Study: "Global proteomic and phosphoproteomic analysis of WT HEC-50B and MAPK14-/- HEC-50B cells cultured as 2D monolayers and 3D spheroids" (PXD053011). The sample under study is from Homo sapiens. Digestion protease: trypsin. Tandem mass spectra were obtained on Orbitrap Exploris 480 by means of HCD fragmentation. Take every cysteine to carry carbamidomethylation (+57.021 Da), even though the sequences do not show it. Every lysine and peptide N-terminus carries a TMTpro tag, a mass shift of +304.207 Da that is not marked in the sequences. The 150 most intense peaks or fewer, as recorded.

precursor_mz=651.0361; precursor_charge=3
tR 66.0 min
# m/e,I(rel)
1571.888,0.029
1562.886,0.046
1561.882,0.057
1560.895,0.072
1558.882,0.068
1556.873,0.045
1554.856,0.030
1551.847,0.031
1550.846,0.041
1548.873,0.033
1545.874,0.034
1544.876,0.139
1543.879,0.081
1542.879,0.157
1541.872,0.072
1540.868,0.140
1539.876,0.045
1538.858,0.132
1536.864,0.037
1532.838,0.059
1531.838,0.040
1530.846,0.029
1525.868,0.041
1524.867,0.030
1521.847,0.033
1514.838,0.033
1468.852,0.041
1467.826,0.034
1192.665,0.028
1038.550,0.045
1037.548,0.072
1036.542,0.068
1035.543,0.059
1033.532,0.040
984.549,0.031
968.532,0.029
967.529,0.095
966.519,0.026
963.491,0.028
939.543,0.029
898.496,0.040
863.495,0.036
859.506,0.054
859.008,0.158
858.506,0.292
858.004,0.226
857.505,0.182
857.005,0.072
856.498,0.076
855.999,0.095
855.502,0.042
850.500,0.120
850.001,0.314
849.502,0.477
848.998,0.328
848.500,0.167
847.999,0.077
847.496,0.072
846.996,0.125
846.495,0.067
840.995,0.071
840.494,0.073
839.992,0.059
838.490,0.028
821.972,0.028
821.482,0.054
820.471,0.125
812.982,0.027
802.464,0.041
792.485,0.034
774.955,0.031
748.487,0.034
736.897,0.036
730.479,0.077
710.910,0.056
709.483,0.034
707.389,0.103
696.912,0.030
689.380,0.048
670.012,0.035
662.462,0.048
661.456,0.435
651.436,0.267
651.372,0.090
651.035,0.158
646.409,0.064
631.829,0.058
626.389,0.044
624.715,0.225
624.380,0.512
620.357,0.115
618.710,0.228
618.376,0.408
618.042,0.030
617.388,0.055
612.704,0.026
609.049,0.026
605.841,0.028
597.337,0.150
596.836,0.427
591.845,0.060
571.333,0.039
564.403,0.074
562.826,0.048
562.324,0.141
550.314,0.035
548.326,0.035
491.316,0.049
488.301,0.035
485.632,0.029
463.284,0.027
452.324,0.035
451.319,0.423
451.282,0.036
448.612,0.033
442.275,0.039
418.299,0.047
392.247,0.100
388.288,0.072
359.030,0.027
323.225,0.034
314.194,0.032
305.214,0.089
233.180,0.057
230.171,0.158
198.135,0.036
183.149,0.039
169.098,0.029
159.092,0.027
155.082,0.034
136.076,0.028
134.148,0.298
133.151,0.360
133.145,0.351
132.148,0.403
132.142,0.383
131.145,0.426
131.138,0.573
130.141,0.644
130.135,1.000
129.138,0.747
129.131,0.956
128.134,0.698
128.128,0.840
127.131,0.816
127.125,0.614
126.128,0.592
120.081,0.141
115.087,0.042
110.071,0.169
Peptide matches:
1) SVESLFRS[+79.9663]PIK, probability 0.99
Mass error: +1.4 ppm
Matched intensity: 62%
Source protein: Golgin subfamily A member 4 (GOLGA4, Q13439)
Protein positions: 71-81
Measured neutral mass: 1950.086 Da
Marked peaks:
130.135  reporter ion
129.131  reporter ion
128.128  reporter ion
127.131  reporter ion
129.138  reporter ion
128.134  reporter ion
130.141  reporter ion
127.125  reporter ion
126.128  reporter ion
131.138  reporter ion
661.456  y3
596.836  b8-H3PO4++
131.145  reporter ion
451.319  y1
618.376  prec-H3PO4+++
132.148  reporter ion
132.142  reporter ion
133.151  reporter ion
133.145  reporter ion
134.148  reporter ion
618.710  prec-H3PO4+++ 13C
651.035  prec+++
597.337  b8-H3PO4++ 13C
120.081  immonium F
562.324  b7++
820.471  b5
620.357  b3
707.389  b4
392.247  b1
651.372  prec+++ 13C
305.214  tag ion
730.479  y4-H3PO4
564.403  y2
617.388  y8-H3PO4++
821.482  b5 13C
491.316  b2
562.826  b7++ 13C
662.462  y3 13C
689.380  b4-H2O
802.464  b5-H2O
452.324  y1 13C
984.549  y5
1192.665  b8-H3PO4